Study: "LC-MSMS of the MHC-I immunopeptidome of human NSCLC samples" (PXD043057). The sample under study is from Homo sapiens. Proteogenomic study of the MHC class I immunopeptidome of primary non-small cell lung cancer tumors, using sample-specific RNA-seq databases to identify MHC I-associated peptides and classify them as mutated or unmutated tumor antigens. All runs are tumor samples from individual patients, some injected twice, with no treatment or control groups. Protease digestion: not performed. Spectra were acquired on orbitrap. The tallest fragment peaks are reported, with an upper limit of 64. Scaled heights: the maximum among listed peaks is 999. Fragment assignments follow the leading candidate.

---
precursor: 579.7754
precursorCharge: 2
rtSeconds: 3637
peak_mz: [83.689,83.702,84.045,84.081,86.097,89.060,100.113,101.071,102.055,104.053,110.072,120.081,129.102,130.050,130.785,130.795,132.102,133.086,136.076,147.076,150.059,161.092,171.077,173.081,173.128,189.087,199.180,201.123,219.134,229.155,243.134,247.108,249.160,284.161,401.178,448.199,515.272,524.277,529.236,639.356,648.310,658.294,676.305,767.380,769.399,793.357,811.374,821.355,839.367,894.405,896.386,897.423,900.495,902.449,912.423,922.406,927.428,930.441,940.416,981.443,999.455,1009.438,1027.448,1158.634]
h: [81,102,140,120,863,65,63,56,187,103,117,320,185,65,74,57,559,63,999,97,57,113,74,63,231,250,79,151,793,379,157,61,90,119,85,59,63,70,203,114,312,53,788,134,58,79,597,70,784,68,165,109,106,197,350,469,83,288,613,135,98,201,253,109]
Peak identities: y1 (132.102); y2 (219.134); b3 (401.178); b4 (529.236); b5 (676.305); b6 (839.367); b7 (940.416); b8 (1027.448); y2-H2O (201.123); b5-H2O (658.294); b6-H2O (821.355); b7-H2O (922.406); b8-H2O (1009.438); a1 (102.055); a5 (648.310); a6 (811.374); a7 (912.423); a8 (999.455); internal TS-CO (161.092); internal TS-H2O (171.077); internal TS (189.087); Imm-E-H2O (84.045); Imm-L/I (86.097); Imm-Q (101.071); Imm-F (120.081); Imm-Y (136.076)
Interpretation: ERDQFYTSL, confident
Modified residues: none | Elemental formula: C51H75N13O18 | Bonds covered: 6 of 8 | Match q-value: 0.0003 | From protein: ADP-ribosylhydrolase ARH1 (ADPRH, P54922) | Position in protein: 253-261 | Organism: Homo sapiens | Precursor neutral mass: 1157.536 Da